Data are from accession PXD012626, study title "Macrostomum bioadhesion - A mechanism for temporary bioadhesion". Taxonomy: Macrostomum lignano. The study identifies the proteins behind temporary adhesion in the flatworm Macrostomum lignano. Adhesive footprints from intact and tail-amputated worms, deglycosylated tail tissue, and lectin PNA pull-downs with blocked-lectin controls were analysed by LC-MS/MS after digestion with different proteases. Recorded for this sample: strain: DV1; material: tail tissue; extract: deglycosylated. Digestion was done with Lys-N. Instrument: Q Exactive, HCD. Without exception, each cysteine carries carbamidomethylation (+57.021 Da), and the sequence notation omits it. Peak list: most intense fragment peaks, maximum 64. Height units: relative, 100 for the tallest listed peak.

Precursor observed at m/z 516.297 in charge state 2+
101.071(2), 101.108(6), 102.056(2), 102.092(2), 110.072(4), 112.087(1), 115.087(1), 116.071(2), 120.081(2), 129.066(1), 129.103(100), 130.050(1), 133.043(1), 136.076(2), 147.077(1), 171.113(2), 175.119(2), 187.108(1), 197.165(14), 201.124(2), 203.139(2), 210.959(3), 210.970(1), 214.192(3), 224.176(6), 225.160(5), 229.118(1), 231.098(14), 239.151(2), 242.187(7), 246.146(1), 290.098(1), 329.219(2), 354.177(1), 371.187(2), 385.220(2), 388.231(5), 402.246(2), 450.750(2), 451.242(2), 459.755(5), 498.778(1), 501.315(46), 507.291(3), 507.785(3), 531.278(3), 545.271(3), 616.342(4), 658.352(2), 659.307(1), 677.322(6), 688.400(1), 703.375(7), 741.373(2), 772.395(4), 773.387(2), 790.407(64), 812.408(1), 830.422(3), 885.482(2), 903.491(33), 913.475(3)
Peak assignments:
| m/z | ion |
|---|---|
| 246.146 | y2 |
| 402.246 | y3 |
| 501.315 | y4 |
| 616.342 | y5 |
| 703.375 | y6 |
| 790.407 | y7 |
| 903.491 | y8 |
| 242.187 | b2 |
| 329.219 | b3 |
| 531.278 | b5 |
| 450.750 | b8(2+) |
| 229.118 | y2-17 |
| 385.220 | y3-17 |
| 772.395 | y7-18 |
| 773.387 | y7-17 |
| 885.482 | y8-18 |
| 224.176 | b2-18 |
| 225.160 | b2-17 |
| 101.108 | a1 |
| 214.192 | a2 |
| 507.291 | prec-18(2+) |
| 507.785 | prec-17(2+) |
| 201.124 | internal LS |
| 290.098 | internal SSD |
| 112.087 | immonium R-17 |
Top candidate: KLSSDVRNL
Confidence: secure, 99%
Other possibilities: none found
Modifications: none | Molecular formula: C43H78N14O15 | Monoisotopic mass: 1030.5771 Da | Backbone bonds with an ion: 8 of 8 | Measured neutral mass: 1030.579 Da | Peptide ends: one end was not made by the enzyme | Order not fixed by the main ion series: none